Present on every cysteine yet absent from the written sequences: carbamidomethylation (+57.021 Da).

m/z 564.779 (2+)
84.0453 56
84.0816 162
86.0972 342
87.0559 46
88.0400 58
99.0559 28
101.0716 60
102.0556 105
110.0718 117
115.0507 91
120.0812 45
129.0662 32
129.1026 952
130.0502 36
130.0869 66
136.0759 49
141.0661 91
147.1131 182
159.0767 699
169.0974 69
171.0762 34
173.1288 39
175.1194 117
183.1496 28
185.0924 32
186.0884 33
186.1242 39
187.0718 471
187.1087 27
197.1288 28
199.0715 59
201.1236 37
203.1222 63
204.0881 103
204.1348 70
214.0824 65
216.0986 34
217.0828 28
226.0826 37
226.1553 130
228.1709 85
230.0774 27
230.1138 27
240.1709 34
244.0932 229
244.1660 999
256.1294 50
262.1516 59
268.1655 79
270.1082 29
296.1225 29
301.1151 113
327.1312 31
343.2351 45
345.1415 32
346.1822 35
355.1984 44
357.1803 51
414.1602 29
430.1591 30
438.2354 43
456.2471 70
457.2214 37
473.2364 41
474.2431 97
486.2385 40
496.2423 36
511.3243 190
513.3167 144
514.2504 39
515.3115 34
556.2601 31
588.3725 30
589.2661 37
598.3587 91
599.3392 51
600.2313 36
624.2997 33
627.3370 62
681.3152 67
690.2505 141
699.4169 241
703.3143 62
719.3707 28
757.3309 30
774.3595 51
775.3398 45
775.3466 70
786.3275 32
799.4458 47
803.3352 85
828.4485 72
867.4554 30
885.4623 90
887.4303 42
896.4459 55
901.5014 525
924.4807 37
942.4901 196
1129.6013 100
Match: DAGGETSPAVPK (confident)
Theoretical neutral mass: 1127.5459 Da; Cleavages seen: 9 of 11; Source protein: Acetyltransferase component of pyruvate dehydrogenase complex (SMACR_09047, A0A8S8ZK53); Measured neutral mass: 1127.543 Da
Fragment annotation: 147.1131: y(1) +K | 244.1660: y(2) +P | 343.2351: y(3) +V | 511.3243: y(5) +PA | 598.3587: y(6) +S | 828.4485: y(8) +ET | 885.4623: y(9) +G | 942.4901: y(10) +G | 187.0718: b(2) +DA | 244.0932: b(3) +G | 301.1151: b(4) +G | 430.1591: b(5) +E | 786.3275: b(9) | 129.1026: y(1)-H2O | 130.0869: y(1)-NH3 | 226.1553: y(2)-H2O | 867.4554: y(9)-H2O | 924.4807: y(10)-H2O | 226.0826: b(3)-H2O | 600.2313: b(7)-H2O | 88.0400: a(1) | 159.0767: a(2) | 216.0986: a(3) | 87.0559: internal GG-CO | 101.0716: internal AG-CO | 115.0507: internal GG | 129.0662: internal AG | 169.0974: internal PA | 185.0924: internal SP | 186.0884: internal AGG | 197.1288: internal VP | 256.1294: internal SPA | 268.1655: internal PAV | 345.1415: internal GGET | 355.1984: internal SPAV | 357.1803: internal TSPA | 84.0453: immonium E-H2O | 84.0816: immonium K-NH3 | 102.0556: immonium E

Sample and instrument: The sample under study is from Sordaria macrospora. Sample conditions: material: mycelium; medium: Sordaria Westergaard's medium with 50 nM biotin and 40 mg/L arginine; time: 4 days growth; treatment: biotin boost 10 µM, 30 min; extract: biotin affinity purification (Strep-Tactin). Proteolysis: trypsin. The spectra were recorded on Q Exactive HF. Peaks come from MaxQuant's processed lists, in which most multiply charged fragments are given as 1+.